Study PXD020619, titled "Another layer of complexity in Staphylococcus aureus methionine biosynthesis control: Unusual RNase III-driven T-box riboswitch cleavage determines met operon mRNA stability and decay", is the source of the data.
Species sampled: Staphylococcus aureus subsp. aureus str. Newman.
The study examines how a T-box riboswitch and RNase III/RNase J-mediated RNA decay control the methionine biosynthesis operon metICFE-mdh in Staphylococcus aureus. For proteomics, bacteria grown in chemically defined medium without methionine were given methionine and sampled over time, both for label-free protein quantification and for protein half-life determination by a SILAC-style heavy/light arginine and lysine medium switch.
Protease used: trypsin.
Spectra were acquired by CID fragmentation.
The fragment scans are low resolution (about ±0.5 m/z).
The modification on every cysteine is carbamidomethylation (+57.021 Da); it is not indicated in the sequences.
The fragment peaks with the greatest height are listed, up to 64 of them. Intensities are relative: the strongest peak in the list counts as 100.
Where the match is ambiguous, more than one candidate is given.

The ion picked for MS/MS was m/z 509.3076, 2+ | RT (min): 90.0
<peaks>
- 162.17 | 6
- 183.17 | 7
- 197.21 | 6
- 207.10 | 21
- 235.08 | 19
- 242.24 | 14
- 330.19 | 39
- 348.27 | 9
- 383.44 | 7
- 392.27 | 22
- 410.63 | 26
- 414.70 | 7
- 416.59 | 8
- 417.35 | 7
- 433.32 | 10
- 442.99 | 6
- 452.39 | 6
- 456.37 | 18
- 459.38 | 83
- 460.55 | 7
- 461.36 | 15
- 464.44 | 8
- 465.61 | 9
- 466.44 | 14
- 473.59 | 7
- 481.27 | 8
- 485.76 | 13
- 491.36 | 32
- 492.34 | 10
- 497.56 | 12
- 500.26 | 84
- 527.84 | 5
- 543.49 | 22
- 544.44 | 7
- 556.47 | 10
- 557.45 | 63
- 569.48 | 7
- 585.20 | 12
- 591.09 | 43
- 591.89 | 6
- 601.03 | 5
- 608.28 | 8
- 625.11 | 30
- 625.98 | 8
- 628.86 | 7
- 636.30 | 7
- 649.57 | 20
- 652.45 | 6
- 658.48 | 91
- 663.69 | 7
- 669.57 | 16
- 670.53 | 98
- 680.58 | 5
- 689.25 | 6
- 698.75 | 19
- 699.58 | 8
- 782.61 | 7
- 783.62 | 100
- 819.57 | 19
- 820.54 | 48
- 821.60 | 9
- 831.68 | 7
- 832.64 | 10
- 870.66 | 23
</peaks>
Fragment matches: [(207.10, "a2"), (235.08, "b2"), (242.24, "y2"), (330.19, "b3-H2O"), (348.27, "b3"), (392.27, "y7^2+"), (433.32, "a4"), (456.37, "y4"), (461.36, "b4"), (500.26, "parent-H2O^2+"), (557.45, "y5"), (652.45, "y6-H2O"), (670.53, "y6"), (783.62, "y7"), (870.66, "y8")]
Best candidate: FSILTTISK(+8) (confidence 99%)
Modified residues: a heavy SILAC label on K9 | Formula: C41[13C]6H80N8[15N]2O14 | Explained intensity: 42% | Protein's organism: Staphylococcus aureus | Stretches of unproven order: T6-I7, S8-K9